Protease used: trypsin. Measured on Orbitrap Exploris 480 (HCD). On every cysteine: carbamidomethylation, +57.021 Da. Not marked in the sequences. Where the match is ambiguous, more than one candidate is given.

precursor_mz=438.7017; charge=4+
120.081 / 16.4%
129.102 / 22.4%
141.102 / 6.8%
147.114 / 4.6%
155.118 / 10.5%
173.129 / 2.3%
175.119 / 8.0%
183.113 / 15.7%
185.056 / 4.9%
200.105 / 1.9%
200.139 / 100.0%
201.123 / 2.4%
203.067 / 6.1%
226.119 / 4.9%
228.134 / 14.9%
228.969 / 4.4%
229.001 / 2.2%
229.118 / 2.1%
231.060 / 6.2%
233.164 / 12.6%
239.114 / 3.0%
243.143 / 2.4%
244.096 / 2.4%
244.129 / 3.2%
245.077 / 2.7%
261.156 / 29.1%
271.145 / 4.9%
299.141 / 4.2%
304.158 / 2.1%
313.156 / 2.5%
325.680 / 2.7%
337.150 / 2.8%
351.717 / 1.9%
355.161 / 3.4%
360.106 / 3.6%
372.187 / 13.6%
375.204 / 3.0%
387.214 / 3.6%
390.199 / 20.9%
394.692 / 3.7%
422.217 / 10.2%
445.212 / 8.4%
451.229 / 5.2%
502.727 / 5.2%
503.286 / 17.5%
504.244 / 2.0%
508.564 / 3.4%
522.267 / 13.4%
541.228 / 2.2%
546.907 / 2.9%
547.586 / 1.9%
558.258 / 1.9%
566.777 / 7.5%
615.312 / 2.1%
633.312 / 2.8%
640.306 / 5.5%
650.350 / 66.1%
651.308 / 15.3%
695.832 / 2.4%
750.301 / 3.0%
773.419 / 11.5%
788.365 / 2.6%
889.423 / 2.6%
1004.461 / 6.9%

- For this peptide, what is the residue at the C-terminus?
  Arginine, symbol R.

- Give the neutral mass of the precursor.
  1750.778 Da, obtained as 4 × (m/z − 1.00728).

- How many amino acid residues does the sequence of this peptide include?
  Residue count: 14.

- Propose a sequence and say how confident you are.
  LDDEFKDTHEAFER
Estimated confidence: 99%
Could also be: -

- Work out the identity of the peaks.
  120.081 = immonium F | 175.119 = y1 | 201.123 = a2 | 226.119 = y3^2 | 229.118 = b2 | 304.158 = y2 | 360.106 = int(DDE) | 394.692 = y6^2 | 445.212 = y7^2 | 451.229 = y3 | 502.727 = y8^2 | 508.564 = y12^3 | 522.267 = y4 | 546.907 = y13^3 | 558.258 = y9-NH3^2 | 566.777 = y9^2 | 633.312 = y5-H2O | 640.306 = y10^2 | 651.308 = y5 | 695.832 = y11-H2O^2 | 788.365 = y6 | 889.423 = y7 | 1004.461 = y8

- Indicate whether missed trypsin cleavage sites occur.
  1 skipped, after K6.

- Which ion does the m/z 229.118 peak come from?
  That peak, m/z 229.118, is b2: the first 2 residues (LD), charge 1+.